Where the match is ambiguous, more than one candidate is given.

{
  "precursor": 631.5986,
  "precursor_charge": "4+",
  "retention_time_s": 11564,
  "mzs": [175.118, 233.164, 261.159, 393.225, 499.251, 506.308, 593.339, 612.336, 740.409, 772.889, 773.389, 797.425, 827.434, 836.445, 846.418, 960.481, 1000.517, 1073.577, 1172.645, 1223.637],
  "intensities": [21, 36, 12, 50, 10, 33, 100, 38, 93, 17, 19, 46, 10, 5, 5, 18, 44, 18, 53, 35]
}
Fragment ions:
m/z 593.339: y5
m/z 740.409: y6
m/z 1172.645: b11
m/z 393.225: y3
m/z 797.425: b8
m/z 1000.517: b19-H2O^2
m/z 612.336: b6
m/z 233.164: internal LF-CO
m/z 1223.637: y11
m/z 506.308: y4
m/z 175.118: y1
m/z 960.481: b9
m/z 1073.577: b10
m/z 261.159: internal LF
m/z 827.434: b16-NH3^2
Ranking: {"RPAVTSGQYIVKPGDTLFSIAFR": 0.99}
Calculated monoisotopic mass: 2522.3645 Da
Precursor mass error: +0.3 ppm
Bonds covered: 11 of 22
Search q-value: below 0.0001
From protein: Metallopeptidase, M23B subfamily (PP_1622, Q88ME9)
Protein positions: 28-50
Taxon: Pseudomonas putida
Residues whose order the peaks leave open: R1-S6, G7-Q8, P13-L17, A21-F22

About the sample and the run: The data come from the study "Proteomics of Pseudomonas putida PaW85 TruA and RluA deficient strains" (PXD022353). Species sampled: Pseudomonas putida KT2440. Recorded for this sample: strain: PaW85 (KT2440 isogenic); material: whole cells; genotype: wild type; medium: M9 glucose + casamino acids; time: mid-log phase. The digest was prepared with trypsin. Acquired on LTQ Orbitrap XL.